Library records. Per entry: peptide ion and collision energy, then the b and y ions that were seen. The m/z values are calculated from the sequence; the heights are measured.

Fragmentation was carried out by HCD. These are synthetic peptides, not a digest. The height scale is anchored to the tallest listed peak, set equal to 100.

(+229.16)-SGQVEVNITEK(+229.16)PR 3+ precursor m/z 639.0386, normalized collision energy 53
175.119 ... 36 [y_1]
272.172 ... 30 [y_2]
315.218 ... 2 [y_3²⁺]
317.202 ... 22 [b_1]
374.224 ... 39 [b_2]
502.282 ... 100 [b_3]
601.351 ... 25 [b_4]
629.430 ... 5 [y_3]
730.393 ... 26 [b_5]
758.472 ... 1 [y_4]
829.462 ... 3 [b_6]
859.520 ... 3 [y_5]
943.505 ... 3 [b_7]
972.604 ... 1 [y_6]
1086.647 ... 1 [y_7]

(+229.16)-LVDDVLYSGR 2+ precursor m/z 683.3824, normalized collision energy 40
175.119 ... 29 [y_1]
232.140 ... 11 [y_2]
319.172 ... 10 [y_3]
343.254 ... 57 [b_1]
442.323 ... 15 [b_2]
482.236 ... 9 [y_4]
557.350 ... 31 [b_3]
595.320 ... 18 [y_5]
672.377 ... 100 [b_4]
694.388 ... 62 [y_6]
771.445 ... 48 [b_5]
809.415 ... 34 [y_7]
884.529 ... 26 [b_6]
924.442 ... 10 [y_8]
1023.511 ... 15 [y_9]
1047.592 ... 3 [b_7]

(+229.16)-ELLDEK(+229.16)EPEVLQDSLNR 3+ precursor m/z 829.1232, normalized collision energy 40
175.119 ... 36 [y_1]
289.162 ... 6 [y_2]
359.213 ... 56 [b_1]
402.246 ... 5 [y_3]
472.297 ... 32 [b_2]
489.278 ... 100 [y_4]
585.381 ... 17 [b_3]
593.858 ... 16 [b_6²⁺]
604.305 ... 9 [y_5]
658.379 ... 33 [b_7²⁺]
700.408 ... 57 [b_4]
706.906 ... 4 [b_8²⁺]
732.363 ... 10 [y_6]
771.427 ... 44 [b_9²⁺]
820.961 ... 20 [b_10²⁺]
828.960 ... 7 [y_12²⁺]
829.450 ... 54 [b_5]
845.448 ... 15 [y_7]
877.503 ... 9 [b_11²⁺]
893.481 ... 14 [y_13²⁺]
941.532 ... 5 [b_12²⁺]
944.516 ... 15 [y_8]
950.994 ... 4 [y_14²⁺]
999.046 ... 11 [b_13²⁺]
1007.536 ... 3 [y_15²⁺]
1042.562 ... 3 [b_14²⁺]
1064.078 ... 4 [y_16²⁺]
1073.559 ... 4 [y_9]
1156.125 ... 5 [b_16²⁺]
1170.611 ... 49 [y_10]
1186.708 ... 2 [b_6]
1299.654 ... 8 [y_11]
1315.751 ... 3 [b_7]

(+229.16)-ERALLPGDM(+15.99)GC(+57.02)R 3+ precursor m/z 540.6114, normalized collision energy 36
175.119 ... 19 [y_1]
258.161 ... 12 [b_2²⁺]
270.107 ... 8 [y_4²⁺]
293.679 ... 8 [b_3²⁺]
335.150 ... 2 [y_2]
350.221 ... 17 [b_4²⁺]
359.213 ... 2 [b_1]
392.171 ... 11 [y_3]
404.657 ... 17 [y_7²⁺]
406.763 ... 24 [b_5²⁺]
455.290 ... 5 [b_6²⁺]
483.800 ... 8 [b_7²⁺]
515.314 ... 1 [b_2]
539.206 ... 11 [y_4]
541.314 ... 100 [b_8²⁺]
586.351 ... 1 [b_3]
614.831 ... 4 [b_9²⁺]
643.342 ... 4 [b_10²⁺]
711.255 ... 5 [y_6]
723.358 ... 5 [b_11²⁺]
808.308 ... 15 [y_7]
812.519 ... 13 [b_5]
921.392 ... 1 [y_8]
1081.620 ... 2 [b_8]
1105.513 ... 1 [y_10]

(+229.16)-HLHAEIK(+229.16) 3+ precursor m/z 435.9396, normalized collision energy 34
309.190 ... 86 [b_3²⁺]
344.708 ... 41 [b_4²⁺]
367.229 ... 74 [b_1]
376.276 ... 75 [y_1]
409.230 ... 34 [b_5²⁺]
413.753 ... 10 [y_5²⁺]
480.313 ... 100 [b_2]
489.360 ... 65 [y_2]
617.372 ... 12 [b_3]
618.402 ... 59 [y_3]
689.440 ... 80 [y_4]
817.452 ... 4 [b_5]
826.498 ... 4 [y_5]

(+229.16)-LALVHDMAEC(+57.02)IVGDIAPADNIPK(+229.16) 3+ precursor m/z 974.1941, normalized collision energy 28
376.276 ... 2 [y_1]
414.291 ... 1 [b_2]
439.768 ... 5 [b_6²⁺]
473.328 ... 68 [y_2]
492.290 ... 23 [y_7²⁺]
505.289 ... 6 [b_7²⁺]
527.375 ... 2 [b_3]
527.808 ... 11 [y_8²⁺]
540.807 ... 9 [b_8²⁺]
586.413 ... 5 [y_3]
605.329 ... 18 [b_9²⁺]
626.444 ... 4 [b_4]
685.344 ... 50 [b_10²⁺]
700.456 ... 10 [y_4]
719.909 ... 1 [y_12²⁺]
741.886 ... 40 [b_11²⁺]
763.503 ... 4 [b_5]
791.420 ... 39 [b_12²⁺]
815.482 ... 7 [y_5]
819.931 ... 12 [b_13²⁺]
877.444 ... 100 [b_14²⁺]
886.520 ... 3 [y_6]
920.987 ... 2 [y_15²⁺]
933.986 ... 38 [b_15²⁺]
969.505 ... 46 [b_16²⁺]
983.572 ... 84 [y_7]
1009.570 ... 2 [b_7]
1054.609 ... 32 [y_8]
1080.607 ... 3 [b_8]
1111.063 ... 1 [b_19²⁺]
1167.693 ... 5 [y_9]
1209.650 ... 5 [b_9]
1224.627 ... 7 [b_21²⁺]
1282.720 ... 5 [y_10]
1339.742 ... 14 [y_11]
1369.681 ... 2 [b_10]
1438.810 ... 7 [y_12]
1482.765 ... 4 [b_11]
1551.894 ... 1 [y_13]
1581.833 ... 2 [b_12]
1938.003 ... 1 [b_16]

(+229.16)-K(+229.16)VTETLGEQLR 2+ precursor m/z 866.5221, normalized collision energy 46
175.119 ... 100 [y_1]
288.203 ... 13 [y_2]
416.262 ... 40 [y_3]
509.321 ... 40 [b_5²⁺]
545.304 ... 4 [y_4]
565.863 ... 17 [b_6²⁺]
587.428 ... 66 [b_1]
594.374 ... 25 [b_7²⁺]
602.326 ... 14 [y_5]
658.895 ... 12 [b_8²⁺]
686.497 ... 18 [b_2]
715.410 ... 15 [y_6]
722.924 ... 5 [b_9²⁺]
787.544 ... 7 [b_3]
816.457 ... 32 [y_7]
916.587 ... 24 [b_4]
945.500 ... 9 [y_8]
1017.634 ... 15 [b_5]
1046.548 ... 11 [y_9]
1130.719 ... 7 [b_6]
1145.616 ... 18 [y_10]
1187.740 ... 6 [b_7]
1316.783 ... 8 [b_8]

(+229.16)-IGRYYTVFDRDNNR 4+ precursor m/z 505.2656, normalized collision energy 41
175.119 ... 87 [y_1]
278.692 ... 57 [b_3²⁺]
289.162 ... 18 [y_2]
337.670 ... 100 [y_5²⁺]
343.254 ... 26 [b_1]
360.224 ... 12 [b_4²⁺]
395.184 ... 7 [y_6²⁺]
400.276 ... 24 [b_2]
403.205 ... 81 [y_3]
441.755 ... 22 [b_5²⁺]
468.718 ... 32 [y_7²⁺]
492.279 ... 67 [b_6²⁺]
500.944 ... 7 [b_10³⁺]
518.232 ... 63 [y_4]
539.286 ... 13 [b_11³⁺]
540.262 ... 2 [y_12³⁺]
541.813 ... 45 [b_7²⁺]
559.269 ... 10 [y_13³⁺]
568.776 ... 56 [y_9²⁺]
577.300 ... 12 [b_12³⁺]
615.314 ... 21 [b_13³⁺]
650.307 ... 28 [y_10²⁺]
672.861 ... 35 [b_9²⁺]
731.839 ... 14 [y_11²⁺]
983.551 ... 4 [b_6]

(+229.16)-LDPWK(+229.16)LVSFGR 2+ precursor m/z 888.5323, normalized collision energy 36
175.119 ... 7 [y_1]
232.140 ... 2 [y_2]
343.254 ... 11 [b_1]
379.209 ... 2 [y_3]
458.281 ... 68 [b_2]
466.241 ... 6 [y_4]
518.329 ... 2 [y_7²⁺]
549.839 ... 3 [b_5²⁺]
565.309 ... 3 [y_5]
606.381 ... 4 [b_6²⁺]
611.369 ... 2 [y_8²⁺]
655.915 ... 6 [b_7²⁺]
659.895 ... 100 [y_9²⁺]
678.393 ... 4 [y_6]
699.431 ... 3 [b_8²⁺]
717.409 ... 4 [y_10²⁺]
741.413 ... 2 [b_4]
772.966 ... 2 [b_9²⁺]
801.476 ... 3 [b_10²⁺]
1035.651 ... 5 [y_7]
1098.671 ... 3 [b_5]
1211.755 ... 2 [b_6]
1221.731 ... 2 [y_8]
1310.824 ... 2 [b_7]
1318.783 ... 70 [y_9]
1433.810 ... 6 [y_10]
1601.946 ... 4 [b_10]

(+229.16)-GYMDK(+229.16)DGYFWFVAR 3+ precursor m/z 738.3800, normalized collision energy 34
175.119 ... 54 [y_1]
246.156 ... 6 [y_2]
287.192 ... 8 [b_1]
345.224 ... 6 [y_3]
450.255 ... 7 [b_2]
492.293 ... 6 [y_4]
527.294 ... 6 [b_5²⁺]
581.295 ... 5 [b_3]
584.807 ... 100 [b_6²⁺]
613.318 ... 13 [b_7²⁺]
678.372 ... 9 [y_5]
694.850 ... 32 [b_8²⁺]
696.322 ... 51 [b_4]
759.409 ... 89 [y_10²⁺]
768.384 ... 64 [b_9²⁺]
816.922 ... 6 [y_11²⁺]
825.441 ... 6 [y_6]
861.424 ... 37 [b_10²⁺]
882.443 ... 6 [y_12²⁺]
934.958 ... 28 [b_11²⁺]
963.974 ... 4 [y_13²⁺]
984.492 ... 13 [b_12²⁺]
988.504 ... 3 [y_7]
1020.010 ... 17 [b_13²⁺]
1045.525 ... 39 [y_8]
1160.552 ... 4 [y_9]